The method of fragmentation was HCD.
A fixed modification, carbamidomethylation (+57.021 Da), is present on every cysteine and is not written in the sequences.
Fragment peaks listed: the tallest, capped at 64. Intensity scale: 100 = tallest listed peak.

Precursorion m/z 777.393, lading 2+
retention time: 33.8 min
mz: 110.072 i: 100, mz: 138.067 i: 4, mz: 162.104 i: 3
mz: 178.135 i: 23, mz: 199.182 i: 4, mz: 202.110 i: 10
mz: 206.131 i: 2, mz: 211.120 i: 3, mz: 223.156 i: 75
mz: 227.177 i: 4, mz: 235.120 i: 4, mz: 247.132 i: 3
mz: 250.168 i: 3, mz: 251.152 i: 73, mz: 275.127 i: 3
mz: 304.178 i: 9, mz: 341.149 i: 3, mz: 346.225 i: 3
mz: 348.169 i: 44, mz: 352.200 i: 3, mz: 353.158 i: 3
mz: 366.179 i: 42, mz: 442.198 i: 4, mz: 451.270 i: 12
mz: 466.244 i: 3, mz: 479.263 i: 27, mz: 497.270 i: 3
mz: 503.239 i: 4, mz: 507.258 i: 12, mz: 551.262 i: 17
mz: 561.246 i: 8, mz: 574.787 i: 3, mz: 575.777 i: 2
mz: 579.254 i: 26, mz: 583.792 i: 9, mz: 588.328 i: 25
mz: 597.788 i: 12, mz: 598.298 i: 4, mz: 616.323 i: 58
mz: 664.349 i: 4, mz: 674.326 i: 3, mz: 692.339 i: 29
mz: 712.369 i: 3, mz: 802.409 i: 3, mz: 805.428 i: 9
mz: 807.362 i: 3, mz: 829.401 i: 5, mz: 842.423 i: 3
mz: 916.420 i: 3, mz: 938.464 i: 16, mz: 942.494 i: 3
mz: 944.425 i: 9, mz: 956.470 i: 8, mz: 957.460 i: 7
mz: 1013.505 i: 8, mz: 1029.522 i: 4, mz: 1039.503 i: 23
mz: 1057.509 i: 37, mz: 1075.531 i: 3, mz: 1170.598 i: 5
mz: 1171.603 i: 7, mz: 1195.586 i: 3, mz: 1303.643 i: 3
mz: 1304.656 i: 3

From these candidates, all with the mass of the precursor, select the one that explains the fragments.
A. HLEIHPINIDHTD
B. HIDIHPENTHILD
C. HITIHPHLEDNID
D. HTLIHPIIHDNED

Best fit: B
Matching the b and y ions to the spectrum gives 2 for A, 14 for B, 4 for C and 1 for D.

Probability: 99%
Fragment matches:
- 110.072: imm(H)
- 223.156: a2+
- 251.152: b2+
- 616.323: b5+
- 348.169: b3-H2O+
- 366.179: b3+
- 1057.509: b9+
- 692.339: int(PENTHI)
- 479.263: b4+
- 579.254: int(PENTH)
- 588.328: a5+
- 1039.503: b9-H2O+
- 938.464: y8+
- 451.270: a4+
- 597.788: b10++
- 956.470: b8+
- 1171.603: y10-NH3+
- 1170.598: y10-H2O+
- 1029.522: a9+
- 442.198: int(PENT)
- 199.182: int(IL-CO)
- 235.120: int(HP)
- 227.177: int(IL)
- 353.158: int(NTH)
- 1075.531: y9+
- 1304.656: y11+ iso1
- 341.149: int(PEN)
- 842.423: b7+
- 247.132: y2+
- 466.244: int(NTHI)
- 1303.643: y11+
- 497.270: y4+
- 352.200: int(THI)
- 712.369: y6+